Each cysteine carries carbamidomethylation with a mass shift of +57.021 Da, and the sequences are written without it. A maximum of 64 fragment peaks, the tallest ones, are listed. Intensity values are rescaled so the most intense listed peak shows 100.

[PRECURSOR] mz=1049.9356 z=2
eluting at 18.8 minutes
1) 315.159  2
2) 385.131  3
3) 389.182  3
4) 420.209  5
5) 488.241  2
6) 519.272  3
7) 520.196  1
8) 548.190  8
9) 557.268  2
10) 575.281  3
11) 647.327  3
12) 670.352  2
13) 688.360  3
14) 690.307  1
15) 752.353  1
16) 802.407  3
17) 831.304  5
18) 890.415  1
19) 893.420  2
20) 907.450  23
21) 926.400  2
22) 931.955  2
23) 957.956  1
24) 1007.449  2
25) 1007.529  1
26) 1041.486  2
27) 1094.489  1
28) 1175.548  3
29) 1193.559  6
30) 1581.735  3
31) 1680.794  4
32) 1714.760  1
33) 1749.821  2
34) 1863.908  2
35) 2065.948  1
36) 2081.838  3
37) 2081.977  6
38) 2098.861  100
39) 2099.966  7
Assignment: CSHYPADPYFYYLCDK (90%)
Modified residues: only the fixed ones
Chemical formula: C97H127N21O28S2
Error: -1.6 ppm
Explained intensity: 53%
Cleavages seen: 4 of 15
Source protein: beta-galactosidase (Amuc_0824, B2UQC2)
Location: 454-469
Fragment assignments: 1714.760 is y13+ | 926.400 is y14++ | 385.131 is b3+ | 548.190 is b4+ | 831.304 is b7+ | 520.196 is a4+ | 2098.861 is precursor+

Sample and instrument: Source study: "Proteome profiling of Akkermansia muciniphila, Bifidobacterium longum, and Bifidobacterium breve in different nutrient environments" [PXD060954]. The sample analysed here came from Akkermansia muciniphila ATCC BAA-835. The sample: strain: ATCC BAA-835; treatment: monoculture; medium: BHI base medium; material: cell pellet; time: 24 h. Cleaved with trypsin. What were the spectra measured on? timsTOF Pro.